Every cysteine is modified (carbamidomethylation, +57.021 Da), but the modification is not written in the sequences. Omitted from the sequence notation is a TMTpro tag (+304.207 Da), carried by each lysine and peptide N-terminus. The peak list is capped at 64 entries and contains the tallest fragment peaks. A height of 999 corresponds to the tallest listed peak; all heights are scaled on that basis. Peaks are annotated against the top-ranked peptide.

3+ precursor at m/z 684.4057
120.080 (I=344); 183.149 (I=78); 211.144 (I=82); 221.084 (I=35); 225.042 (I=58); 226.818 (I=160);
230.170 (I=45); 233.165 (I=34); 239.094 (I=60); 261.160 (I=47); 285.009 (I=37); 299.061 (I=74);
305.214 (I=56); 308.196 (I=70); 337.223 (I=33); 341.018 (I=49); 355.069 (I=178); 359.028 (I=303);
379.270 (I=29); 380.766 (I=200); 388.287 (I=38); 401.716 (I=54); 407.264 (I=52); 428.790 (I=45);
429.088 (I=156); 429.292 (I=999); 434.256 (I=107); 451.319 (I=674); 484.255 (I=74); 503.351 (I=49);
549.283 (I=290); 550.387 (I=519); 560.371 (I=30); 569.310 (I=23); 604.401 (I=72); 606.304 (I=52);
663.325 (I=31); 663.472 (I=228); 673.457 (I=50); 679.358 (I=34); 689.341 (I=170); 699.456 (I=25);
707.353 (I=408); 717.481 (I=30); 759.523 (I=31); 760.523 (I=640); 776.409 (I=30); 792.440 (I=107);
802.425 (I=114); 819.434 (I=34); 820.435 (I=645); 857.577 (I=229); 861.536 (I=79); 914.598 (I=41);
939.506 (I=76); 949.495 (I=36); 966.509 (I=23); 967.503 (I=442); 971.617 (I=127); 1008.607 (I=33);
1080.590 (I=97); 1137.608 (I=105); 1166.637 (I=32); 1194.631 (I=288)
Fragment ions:
  451.319 y1 +K
  550.387 y2 +V
  663.472 y3 +L
  760.523 y4 +P
  380.766 y4 2+
  857.577 y5 +P
  429.292 y5 2+
  914.598 y6 +G
  971.617 y7 +G
  434.256 b1 +E
  549.283 b2 +N(+0.98)
  606.304 b3 +G
  707.353 b4 +T
  820.435 b5 +I
  967.503 b6 +F
  1080.590 b7 +L
  1137.608 b8 +G
  1194.631 b9 +G
  689.341 b4-H2O
  802.425 b5-H2O
  949.495 b6-H2O
  679.358 a4
  792.440 a5
  939.506 a6
  1166.637 a9
  183.149 PL-CO internal
  211.144 PL internal
  233.165 IF-CO internal
  261.160 IF internal
  308.196 PPL internal
  407.264 PPLV internal
  120.080 immonium F
  305.214 intact tag
Interpretation: EN(+0.98)GTIFLGGPPLVK (99%)
Elemental formula: C83[13C]14H157N17[15N]4O26
Matched intensity: 79%
Bonds covered: 13 of 13
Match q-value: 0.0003
From protein: 3-methylcrotonoyl-CoA carboxylase beta subunit (mccB, Q6MHG5)
Location: 207-220
Protein's organism: Bdellovibrio bacteriovorus
Neutral mass: 2050.195 Da
Order not shown by the fragments: none

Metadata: Proteins were proteolysed with trypsin. Measurements were performed with Orbitrap Fusion Lumos as the instrument.